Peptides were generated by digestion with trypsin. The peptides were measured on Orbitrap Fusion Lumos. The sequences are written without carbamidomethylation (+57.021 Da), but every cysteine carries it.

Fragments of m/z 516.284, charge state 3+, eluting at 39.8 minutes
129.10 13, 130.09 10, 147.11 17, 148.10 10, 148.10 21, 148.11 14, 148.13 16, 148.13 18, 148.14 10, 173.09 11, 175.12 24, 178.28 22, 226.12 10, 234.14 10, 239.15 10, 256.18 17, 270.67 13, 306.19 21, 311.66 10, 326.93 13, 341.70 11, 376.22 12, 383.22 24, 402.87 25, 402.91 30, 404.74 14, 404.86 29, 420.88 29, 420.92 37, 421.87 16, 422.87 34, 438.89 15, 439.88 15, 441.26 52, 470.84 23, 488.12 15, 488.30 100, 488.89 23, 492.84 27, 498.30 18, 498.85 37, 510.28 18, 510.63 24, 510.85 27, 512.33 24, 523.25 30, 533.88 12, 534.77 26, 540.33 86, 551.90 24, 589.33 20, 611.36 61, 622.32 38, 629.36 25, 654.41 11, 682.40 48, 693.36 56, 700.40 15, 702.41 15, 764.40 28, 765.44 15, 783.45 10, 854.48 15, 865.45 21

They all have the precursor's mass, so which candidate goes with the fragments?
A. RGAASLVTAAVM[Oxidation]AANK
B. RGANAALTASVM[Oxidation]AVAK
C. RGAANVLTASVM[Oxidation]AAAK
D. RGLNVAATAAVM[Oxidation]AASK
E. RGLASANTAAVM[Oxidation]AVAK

D

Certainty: secure
Labelled peaks: [(147.11, "y1 +K"), (234.14, "y2 +S"), (376.22, "y4 +AA"), (523.25, "y5 +M[Oxidation]"), (622.32, "y6 +V"), (311.66, "y6^2"), (693.36, "y7 +A"), (764.40, "y8 +A"), (865.45, "y9 +T"), (441.26, "b4"), (540.33, "b5 +V"), (270.67, "b5^2"), (611.36, "b6 +A"), (306.19, "b6^2"), (682.40, "b7 +A"), (341.70, "b7^2"), (783.45, "b8 +T"), (854.48, "b9 +A"), (129.10, "y1-18"), (130.09, "y1-17"), (629.36, "y7-64"), (700.40, "y8-64"), (765.44, "b8-18"), (383.22, "b8-18^2"), (512.33, "a5"), (654.41, "a7"), (510.28, "precursor-18^3")]